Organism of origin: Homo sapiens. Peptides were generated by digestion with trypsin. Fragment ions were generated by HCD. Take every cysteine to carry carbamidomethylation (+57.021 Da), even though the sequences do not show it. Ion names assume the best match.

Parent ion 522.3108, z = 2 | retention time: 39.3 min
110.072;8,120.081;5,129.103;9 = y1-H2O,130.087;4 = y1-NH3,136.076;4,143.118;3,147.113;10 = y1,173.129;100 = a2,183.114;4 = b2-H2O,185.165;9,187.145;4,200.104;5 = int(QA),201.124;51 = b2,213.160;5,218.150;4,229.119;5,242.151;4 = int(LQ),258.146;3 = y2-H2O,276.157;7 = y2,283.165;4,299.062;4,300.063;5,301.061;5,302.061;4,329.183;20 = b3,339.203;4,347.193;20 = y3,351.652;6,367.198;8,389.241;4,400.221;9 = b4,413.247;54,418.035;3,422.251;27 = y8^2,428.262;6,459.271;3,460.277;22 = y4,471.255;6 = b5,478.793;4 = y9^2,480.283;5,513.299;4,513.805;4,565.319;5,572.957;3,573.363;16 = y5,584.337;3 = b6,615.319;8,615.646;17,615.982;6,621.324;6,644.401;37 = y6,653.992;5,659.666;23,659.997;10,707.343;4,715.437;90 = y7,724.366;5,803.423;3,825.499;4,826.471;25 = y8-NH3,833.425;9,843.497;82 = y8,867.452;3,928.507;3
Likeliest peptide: SLQAALLAQ(deam)K - very strong
Mods: deamidation on Q9; Formula: C46H82N12O15; Theoretical neutral mass: 1042.6023 Da; Mass error: +4.6 ppm; Cleavages seen: 9 of 9; From protein: Adenylate kinase 8 (AK8, Q96MA6); Taxon: Homo sapiens; Precursor neutral mass: 1042.607 Da; Order not fixed by the main ion series: none